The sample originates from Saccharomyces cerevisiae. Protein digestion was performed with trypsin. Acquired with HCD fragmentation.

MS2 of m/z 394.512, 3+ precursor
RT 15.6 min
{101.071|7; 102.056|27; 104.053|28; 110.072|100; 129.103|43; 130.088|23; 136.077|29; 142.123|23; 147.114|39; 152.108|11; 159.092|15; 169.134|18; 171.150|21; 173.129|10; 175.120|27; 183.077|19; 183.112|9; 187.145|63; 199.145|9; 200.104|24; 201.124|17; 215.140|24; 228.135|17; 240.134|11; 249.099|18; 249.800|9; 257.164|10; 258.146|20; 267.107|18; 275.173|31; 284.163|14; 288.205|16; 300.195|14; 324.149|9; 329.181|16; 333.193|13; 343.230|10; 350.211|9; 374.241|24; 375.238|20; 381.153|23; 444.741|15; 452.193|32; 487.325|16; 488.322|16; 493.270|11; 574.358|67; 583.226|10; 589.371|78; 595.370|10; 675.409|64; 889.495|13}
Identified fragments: 147.114 y1 +K; 333.193 y2 +W; 267.107 b2 +[Acetyl]-SH; 381.153 b3 +N; 452.193 b4 +A; 583.226 b5 +M; 129.103 y1-H2O; 130.088 y1-NH3; 249.099 b2-H2O; 102.056 a1; 104.053 imm(M); 110.072 imm(H); 159.092 imm(W)
Interpretation: [Acetyl]-SHNAMEHWK, 99%
Formula: C51H72N16O15S
Theoretical neutral mass: 1180.5084 Da
Cleavages seen: 6 of 8
Neutral mass: 1180.514 Da